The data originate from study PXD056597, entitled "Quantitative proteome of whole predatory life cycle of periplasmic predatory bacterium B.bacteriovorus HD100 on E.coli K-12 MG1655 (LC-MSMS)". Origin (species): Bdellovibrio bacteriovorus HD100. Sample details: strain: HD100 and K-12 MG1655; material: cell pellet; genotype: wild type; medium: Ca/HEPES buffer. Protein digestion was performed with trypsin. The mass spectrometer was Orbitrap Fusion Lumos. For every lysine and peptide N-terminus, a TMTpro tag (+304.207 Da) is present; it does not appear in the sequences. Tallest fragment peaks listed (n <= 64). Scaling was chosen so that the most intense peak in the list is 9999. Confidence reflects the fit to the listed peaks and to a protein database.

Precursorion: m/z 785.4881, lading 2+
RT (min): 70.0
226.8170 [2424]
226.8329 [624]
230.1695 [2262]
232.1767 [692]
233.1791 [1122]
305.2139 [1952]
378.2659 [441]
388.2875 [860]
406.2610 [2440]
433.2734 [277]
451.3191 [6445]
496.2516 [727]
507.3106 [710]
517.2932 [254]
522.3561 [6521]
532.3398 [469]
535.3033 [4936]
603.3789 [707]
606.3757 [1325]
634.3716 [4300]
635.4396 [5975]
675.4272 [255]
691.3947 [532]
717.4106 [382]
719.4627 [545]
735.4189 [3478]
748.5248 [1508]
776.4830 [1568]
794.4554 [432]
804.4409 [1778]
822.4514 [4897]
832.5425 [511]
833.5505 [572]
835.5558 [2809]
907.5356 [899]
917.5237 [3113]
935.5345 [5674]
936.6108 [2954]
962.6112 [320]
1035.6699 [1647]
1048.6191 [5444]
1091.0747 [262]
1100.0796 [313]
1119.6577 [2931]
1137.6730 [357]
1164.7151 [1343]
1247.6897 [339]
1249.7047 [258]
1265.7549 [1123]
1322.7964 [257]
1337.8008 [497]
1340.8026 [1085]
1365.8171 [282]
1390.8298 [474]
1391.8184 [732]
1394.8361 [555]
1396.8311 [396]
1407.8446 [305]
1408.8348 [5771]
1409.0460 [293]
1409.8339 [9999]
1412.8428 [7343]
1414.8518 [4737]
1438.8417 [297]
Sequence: TEVTSILAK
Estimated confidence: very strong, 99%
Error: -1.2 ppm | Intensity explained: 61% | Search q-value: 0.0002 | Protein match: Succinyl-diaminopimelate desuccinylase (dapE, Q6MRF8) | Taxon: Bdellovibrio bacteriovorus | Precursor neutral mass: 1568.962 Da
Identified fragments: 305.2139 is cleaved tag; 378.2659 is a1; 406.2610 is b1; 451.3191 is y1; 507.3106 is a2; 517.2932 is b2-H2O; 522.3561 is y2; 535.3033 is b2; 606.3757 is a3; 634.3716 is b3; 635.4396 is y3; 717.4106 is b4-H2O; 735.4189 is b4; 748.5248 is y4; 776.4830 is parent-H2O^2; 794.4554 is a5; 804.4409 is b5-H2O; 822.4514 is b5; 835.5558 is y5; 907.5356 is a6; 917.5237 is b6-H2O; 935.5345 is b6; 936.6108 is y6; 1035.6699 is y7; 1048.6191 is b7; 1119.6577 is b8; 1164.7151 is y8